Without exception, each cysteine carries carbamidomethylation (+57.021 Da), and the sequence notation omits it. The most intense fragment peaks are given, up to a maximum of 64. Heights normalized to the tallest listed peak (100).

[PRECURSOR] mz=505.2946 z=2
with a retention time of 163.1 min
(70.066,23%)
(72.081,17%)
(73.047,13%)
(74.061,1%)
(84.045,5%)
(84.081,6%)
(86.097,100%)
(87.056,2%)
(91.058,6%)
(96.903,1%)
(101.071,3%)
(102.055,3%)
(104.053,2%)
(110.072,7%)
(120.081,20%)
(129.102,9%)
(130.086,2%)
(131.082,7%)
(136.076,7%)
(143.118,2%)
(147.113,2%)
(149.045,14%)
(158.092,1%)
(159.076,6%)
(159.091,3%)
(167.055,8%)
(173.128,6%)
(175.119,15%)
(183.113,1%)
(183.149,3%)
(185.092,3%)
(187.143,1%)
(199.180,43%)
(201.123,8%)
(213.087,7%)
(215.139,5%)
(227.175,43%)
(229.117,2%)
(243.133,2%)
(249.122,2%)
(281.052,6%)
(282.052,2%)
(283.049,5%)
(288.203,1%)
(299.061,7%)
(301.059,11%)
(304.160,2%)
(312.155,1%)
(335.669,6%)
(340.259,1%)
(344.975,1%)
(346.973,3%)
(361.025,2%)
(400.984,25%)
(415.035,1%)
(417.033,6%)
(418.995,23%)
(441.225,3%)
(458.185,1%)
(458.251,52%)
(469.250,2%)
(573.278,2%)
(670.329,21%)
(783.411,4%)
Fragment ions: 70.066 imm P | 86.097 imm L/I | 158.092 y1-NH3 | 159.091 imm W | 175.119 y1 | 185.092 internal-PD-CO | 199.180 a2 | 213.087 internal-PD | 227.175 b2 | 335.669 y5^2+ | 340.259 b3 | 441.225 y3-NH3 | 458.251 y3 | 573.278 y4 | 670.329 y5 | 783.411 y6
Proposed sequence: LLLPDPWR
Assignment confidence: 98%
Runners-up: n/a
PTMs: none | Theoretical neutral mass: 1008.5757 Da | Error: -1.0 ppm | Bonds covered: 5 of 7 | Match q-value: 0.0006 | Precursor neutral mass: 1008.575 Da | Residues whose order the peaks leave open: P6-W7

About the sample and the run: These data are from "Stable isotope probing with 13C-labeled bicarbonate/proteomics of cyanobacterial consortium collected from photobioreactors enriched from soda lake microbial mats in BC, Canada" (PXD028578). Experimental condition: organism: cyanobacterial consortium (Candidatus Phormidium alkaliphilum with heterotrophic bacteria); material: cell pellet; treatment: 13C-bicarbonate (2% 13C); setting: stirred photobioreactor, 16:8 h light:dark. Proteins were cut into peptides with trypsin. The mass spectrometer used was Q Exactive, with HCD as the fragmentation method.